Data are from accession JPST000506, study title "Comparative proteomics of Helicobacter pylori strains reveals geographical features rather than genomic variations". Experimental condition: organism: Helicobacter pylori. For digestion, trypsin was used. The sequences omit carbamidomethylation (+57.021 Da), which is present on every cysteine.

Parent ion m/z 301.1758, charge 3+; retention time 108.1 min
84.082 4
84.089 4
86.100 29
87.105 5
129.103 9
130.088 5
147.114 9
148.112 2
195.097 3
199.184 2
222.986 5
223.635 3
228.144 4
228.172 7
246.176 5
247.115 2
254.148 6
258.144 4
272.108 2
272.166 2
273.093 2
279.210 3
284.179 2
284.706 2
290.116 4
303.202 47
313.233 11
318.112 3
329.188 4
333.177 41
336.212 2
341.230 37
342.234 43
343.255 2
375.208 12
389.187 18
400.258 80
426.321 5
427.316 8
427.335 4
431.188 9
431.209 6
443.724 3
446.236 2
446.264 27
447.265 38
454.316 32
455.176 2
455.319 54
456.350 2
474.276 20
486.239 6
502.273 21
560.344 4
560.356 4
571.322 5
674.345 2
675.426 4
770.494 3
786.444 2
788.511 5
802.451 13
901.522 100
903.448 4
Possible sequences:
- MVGTLPGVK (0.99)
Modified residues: none
Calculated mass: 900.5103 Da
Bond coverage: 7 of 8
Protein's organism: Helicobacter pylori
Specificity: one end was not made by the enzyme
Order not shown by the fragments: G3-T4
Ion assignments: 901.52 [prec+] | 400.26 [y4+] | 303.20 [y3+] | 502.27 [b5+] | 474.28 [a5+] | 389.19 [b4+] | 129.10 [y1-H2O+] | 147.11 [y1+] | 228.17 [y2-H2O+] | 130.09 [y1-NH3+] | 246.18 [y2+] | 84.08 [immonium K-NH3] | 258.14 [internal-VGT] | 770.49 [y8+] | 336.21 [y7++]